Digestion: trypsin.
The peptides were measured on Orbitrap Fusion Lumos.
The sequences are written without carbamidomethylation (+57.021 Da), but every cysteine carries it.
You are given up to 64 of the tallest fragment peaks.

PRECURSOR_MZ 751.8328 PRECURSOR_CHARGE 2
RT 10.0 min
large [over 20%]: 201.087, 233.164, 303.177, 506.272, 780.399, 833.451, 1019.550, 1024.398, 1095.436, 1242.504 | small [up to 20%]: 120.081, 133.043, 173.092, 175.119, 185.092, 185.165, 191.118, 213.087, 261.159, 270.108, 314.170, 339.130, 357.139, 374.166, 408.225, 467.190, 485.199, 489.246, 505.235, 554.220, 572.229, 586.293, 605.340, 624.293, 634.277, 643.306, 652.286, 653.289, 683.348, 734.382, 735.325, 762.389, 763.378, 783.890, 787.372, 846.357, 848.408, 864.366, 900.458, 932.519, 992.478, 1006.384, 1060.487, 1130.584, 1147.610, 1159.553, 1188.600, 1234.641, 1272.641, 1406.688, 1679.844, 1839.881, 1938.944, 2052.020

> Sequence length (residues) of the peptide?
Number of residues: 12.

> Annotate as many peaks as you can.
175.119  y1 +R
303.177  y2 +Q
505.235  y4 +SD
634.277  y5 +E
735.325  y6 +T
864.366  y7 +E
1024.398  y8 +C
1095.436  y9 +A
1242.504  y10 +F
261.159  b2 +FL
408.225  b3 +F
846.357  y7-H2O
1006.384  y8-H2O
233.164  a2
120.081  immonium F
133.043  immonium C(cam)

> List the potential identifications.
FLFACETESDQR (prob. 99%)

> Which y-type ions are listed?
y1, y2, y4, y5, y6, y7, y8, y9 and y10.

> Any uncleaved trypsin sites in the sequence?
Missed sites: 0.

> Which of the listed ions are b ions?
b2 and b3.

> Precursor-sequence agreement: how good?
The theoretical value, m/z 751.8326, yields a relative error of +0.2 ppm.